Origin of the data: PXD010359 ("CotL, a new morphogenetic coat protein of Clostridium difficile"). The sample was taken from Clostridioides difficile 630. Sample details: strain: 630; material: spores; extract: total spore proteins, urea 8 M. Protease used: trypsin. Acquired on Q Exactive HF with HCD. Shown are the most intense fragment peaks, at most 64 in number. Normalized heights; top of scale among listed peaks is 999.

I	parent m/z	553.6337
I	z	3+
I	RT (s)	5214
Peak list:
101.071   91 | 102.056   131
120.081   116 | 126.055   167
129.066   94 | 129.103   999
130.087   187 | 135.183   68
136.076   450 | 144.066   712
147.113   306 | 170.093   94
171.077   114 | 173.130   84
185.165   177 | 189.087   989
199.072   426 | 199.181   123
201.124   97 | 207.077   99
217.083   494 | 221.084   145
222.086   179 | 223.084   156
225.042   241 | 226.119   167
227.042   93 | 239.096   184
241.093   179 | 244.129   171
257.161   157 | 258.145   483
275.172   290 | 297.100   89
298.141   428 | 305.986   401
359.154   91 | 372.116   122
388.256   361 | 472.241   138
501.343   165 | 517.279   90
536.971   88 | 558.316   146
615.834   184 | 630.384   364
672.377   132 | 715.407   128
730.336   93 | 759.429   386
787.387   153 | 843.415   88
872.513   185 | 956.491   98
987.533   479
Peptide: DTVLDKDIEELIQK
Confidence: 99%
Mods: none
Formula: C72H123N17O27
Theoretical neutral mass: 1657.8774 Da
Precursor error: +1.1 ppm
Intensity explained: 62%
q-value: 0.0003
Source protein: Cysteine--tRNA ligase (cysS, Q18CD5)
Residues: 413-426
Residues whose order the peaks leave open: D1-T2
Fragment assignments: 147.113 is y1; 275.172 is y2; 388.256 is y3; 501.343 is y4; 630.384 is y5; 759.429 is y6; 872.513 is y7; 987.533 is y8; 558.316 is y9(2+); 615.834 is y10(2+); 672.377 is y11(2+); 217.083 is b2; 787.387 is b7; 129.103 is y1-18; 130.087 is y1-17; 257.161 is y2-18; 258.145 is y2-17; 199.072 is b2-18; 298.141 is b3-18; 189.087 is a2; 173.130 is internal-TV-28; 201.124 is internal-TV; 244.129 is internal-DK; 472.241 is internal-LDKD; 101.071 is imm Q; 102.056 is imm E